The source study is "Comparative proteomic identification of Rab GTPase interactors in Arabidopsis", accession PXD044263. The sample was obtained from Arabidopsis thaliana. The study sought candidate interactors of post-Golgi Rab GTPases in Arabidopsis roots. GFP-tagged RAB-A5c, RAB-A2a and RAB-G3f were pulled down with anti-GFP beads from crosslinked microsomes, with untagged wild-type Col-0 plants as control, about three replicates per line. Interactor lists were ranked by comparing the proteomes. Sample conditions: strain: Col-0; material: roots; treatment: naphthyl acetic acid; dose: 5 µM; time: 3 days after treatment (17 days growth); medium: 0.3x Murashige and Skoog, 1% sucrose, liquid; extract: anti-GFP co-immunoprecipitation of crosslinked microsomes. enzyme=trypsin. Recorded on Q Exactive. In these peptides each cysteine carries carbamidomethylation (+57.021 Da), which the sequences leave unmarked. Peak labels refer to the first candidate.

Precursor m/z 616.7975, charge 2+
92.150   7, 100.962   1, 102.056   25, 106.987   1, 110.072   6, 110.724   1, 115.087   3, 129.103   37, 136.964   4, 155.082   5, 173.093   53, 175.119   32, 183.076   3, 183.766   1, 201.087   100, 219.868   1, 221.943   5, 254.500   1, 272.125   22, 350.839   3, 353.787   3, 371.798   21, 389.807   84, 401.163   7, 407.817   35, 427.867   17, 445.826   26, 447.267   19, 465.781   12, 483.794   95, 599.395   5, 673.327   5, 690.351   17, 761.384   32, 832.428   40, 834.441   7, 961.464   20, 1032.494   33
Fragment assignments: 102.056 = immonium E | 173.093 = a2 | 175.119 = y1 | 183.076 = b2-H2O | 201.087 = b2 | 272.125 = b3 | 401.163 = b4 | 447.267 = y4 | 673.327 = y6-NH3 | 690.351 = y6 | 761.384 = y7 | 832.428 = y8 | 961.464 = y9 | 1032.494 = y10
Possible identities:
- AEAEAANESGKR, 99%
Elemental formula: C48H81N17O21
Calculated mass: 1231.5793 Da
Error: +0.9 ppm
Matched intensity: 51%
Cleavages seen: 7 of 11
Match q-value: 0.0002
Precursor neutral mass: 1231.580 Da
Residues the ladder does not order: A1-E2, N7-E8, S9-K11